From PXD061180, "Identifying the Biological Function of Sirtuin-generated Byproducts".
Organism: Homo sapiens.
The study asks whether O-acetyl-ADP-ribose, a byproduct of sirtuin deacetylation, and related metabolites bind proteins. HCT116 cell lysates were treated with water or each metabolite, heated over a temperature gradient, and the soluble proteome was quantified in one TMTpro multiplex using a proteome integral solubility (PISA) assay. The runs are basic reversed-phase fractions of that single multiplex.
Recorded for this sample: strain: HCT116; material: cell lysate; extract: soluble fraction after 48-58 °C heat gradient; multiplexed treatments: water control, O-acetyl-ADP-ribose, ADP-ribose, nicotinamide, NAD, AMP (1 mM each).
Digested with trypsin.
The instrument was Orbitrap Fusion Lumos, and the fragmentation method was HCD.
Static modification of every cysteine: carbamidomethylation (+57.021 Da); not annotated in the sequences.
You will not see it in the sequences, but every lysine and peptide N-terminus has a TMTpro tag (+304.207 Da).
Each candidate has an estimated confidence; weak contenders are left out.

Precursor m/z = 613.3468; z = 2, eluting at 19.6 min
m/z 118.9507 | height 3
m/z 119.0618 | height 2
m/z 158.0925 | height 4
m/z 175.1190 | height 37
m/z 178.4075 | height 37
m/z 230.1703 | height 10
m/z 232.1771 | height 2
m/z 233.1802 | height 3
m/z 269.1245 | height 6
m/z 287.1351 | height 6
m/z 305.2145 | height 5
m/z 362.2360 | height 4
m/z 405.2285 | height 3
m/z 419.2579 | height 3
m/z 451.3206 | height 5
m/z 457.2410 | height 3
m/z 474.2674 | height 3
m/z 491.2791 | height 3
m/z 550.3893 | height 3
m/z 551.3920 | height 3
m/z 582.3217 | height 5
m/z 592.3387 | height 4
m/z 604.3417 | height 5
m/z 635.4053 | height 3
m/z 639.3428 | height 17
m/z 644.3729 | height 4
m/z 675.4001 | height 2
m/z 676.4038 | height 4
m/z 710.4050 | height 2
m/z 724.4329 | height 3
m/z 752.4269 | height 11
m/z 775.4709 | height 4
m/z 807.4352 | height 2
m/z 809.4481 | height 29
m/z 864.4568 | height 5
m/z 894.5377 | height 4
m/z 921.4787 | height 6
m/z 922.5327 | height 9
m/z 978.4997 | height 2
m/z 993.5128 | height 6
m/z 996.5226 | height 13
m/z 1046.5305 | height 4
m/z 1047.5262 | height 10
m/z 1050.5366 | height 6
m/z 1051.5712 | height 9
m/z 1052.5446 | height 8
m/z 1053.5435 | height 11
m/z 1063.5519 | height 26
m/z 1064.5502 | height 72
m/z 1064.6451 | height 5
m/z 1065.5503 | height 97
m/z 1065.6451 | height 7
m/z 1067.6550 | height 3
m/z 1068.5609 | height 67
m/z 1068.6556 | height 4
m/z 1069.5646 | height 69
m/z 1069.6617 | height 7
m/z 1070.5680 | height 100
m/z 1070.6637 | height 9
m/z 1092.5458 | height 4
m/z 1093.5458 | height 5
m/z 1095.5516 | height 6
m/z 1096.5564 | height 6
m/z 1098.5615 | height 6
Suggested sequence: GGYGLGLER (secure)
Modified residues: only the fixed ones | Formula: C48[13C]7H89N13[15N]2O16 | Theoretical neutral mass: 1224.6787 Da | Error: +0.3 ppm | Protein: Asparagine--tRNA ligase, cytoplasmic (NARS1, O43776) | Organism: Homo sapiens | Measured neutral mass: 1224.679 Da | Cleavage: one end was not made by the enzyme
Matched peaks:
158.0925  y1-NH3
175.1190  y1
287.1351  y2-NH3
305.2145  tag ion
362.2360  b1
419.2579  b2
457.2410  y4-NH3
474.2674  y4
582.3217  b3
604.3417  precursor-H2O 2+
639.3428  b4
644.3729  y6
724.4329  a5
752.4269  b5
807.4352  y7
809.4481  b6
864.4568  y8
894.5377  a7
922.5327  b7
1051.5712  b8